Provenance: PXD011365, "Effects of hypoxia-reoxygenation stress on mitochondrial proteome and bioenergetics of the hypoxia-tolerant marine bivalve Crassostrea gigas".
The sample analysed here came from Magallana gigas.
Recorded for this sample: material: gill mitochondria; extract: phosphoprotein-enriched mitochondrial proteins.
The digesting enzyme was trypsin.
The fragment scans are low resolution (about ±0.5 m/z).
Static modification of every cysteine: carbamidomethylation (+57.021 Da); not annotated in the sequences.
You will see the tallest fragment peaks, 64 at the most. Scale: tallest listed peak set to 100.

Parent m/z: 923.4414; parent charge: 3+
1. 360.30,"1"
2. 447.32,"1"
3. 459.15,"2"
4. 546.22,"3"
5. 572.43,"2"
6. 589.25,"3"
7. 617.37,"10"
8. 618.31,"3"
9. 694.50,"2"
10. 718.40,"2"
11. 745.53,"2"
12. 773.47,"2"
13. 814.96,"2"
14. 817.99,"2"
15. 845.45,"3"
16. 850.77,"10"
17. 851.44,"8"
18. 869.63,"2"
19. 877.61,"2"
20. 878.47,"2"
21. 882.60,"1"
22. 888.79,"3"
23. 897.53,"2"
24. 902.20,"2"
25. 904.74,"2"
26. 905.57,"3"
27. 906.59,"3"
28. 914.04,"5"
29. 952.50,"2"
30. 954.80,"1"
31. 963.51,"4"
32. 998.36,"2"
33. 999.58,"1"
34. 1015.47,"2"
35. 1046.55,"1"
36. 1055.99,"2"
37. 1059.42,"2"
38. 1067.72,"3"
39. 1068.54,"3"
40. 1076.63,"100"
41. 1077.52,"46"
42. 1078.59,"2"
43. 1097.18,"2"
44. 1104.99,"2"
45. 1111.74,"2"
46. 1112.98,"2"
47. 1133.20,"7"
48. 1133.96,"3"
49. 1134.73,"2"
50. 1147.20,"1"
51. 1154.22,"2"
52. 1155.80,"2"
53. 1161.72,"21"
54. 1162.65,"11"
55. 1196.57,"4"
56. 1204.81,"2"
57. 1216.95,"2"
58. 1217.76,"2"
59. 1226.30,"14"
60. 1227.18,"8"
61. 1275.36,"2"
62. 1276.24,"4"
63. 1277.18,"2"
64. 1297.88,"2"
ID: AFVEGLPEGLQHECGEGGQNLSVGQR (low); AFVEGLPEGIQHECGEGGQNLSVGQR (low)
These differ only by I and L, which have the same mass.
Observed mass: 2767.302 Da
Annotated peaks (best match):
- 1076.63: y20++
- 1161.72: y22++
- 1226.30: y23++
- 850.77: y24+++
- 617.37: b6+
- 1133.20: y21++
- 963.51: y18++
- 546.22: y5+
- 618.31: b6+ isotope
- 459.15: y4+
- 773.47: y7+